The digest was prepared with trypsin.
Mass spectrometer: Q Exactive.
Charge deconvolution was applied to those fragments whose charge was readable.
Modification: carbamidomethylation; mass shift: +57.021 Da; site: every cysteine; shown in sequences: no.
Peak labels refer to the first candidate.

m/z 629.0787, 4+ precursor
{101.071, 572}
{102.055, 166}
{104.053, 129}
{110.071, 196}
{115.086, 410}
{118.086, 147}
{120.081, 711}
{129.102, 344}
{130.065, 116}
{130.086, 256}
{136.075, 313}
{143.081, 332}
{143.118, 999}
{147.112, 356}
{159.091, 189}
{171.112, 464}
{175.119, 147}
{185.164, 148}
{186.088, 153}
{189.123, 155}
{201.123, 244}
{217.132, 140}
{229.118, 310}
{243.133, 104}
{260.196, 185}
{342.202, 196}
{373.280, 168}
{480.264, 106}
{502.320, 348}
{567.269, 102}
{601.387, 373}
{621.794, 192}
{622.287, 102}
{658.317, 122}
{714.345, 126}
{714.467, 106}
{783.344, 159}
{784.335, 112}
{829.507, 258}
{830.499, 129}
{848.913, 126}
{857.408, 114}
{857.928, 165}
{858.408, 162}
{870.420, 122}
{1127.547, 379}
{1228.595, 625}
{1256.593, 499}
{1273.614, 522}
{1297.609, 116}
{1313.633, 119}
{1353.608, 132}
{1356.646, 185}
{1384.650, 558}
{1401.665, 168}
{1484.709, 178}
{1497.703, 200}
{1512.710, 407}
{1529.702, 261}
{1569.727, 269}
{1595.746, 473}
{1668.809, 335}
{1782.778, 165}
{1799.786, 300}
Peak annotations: 101.07 imm. Q | 102.06 imm. E | 115.09 a2 | 129.10 y1-H2O | 130.09 y1-NH3 | 143.08 b2 | 147.11 y1 | 260.20 y2 | 342.20 internal LVE | 373.28 y3 | 502.32 y4 | 601.39 y5 | 714.47 y6 | 829.51 y7 | 1228.60 a12 | 1256.59 b12 | 1356.65 a13 | 1384.65 b13 | 1484.71 a14 | 1512.71 b14 | 1595.75 b15-H2O | 1782.78 b17-NH3
Best hit: AAQGIVPQPLNEQQTADLVELLK plus a calcium ion in place of two protons (+37.947 Da), site not determined, 0.90
Precursor neutral mass: 2512.286 Da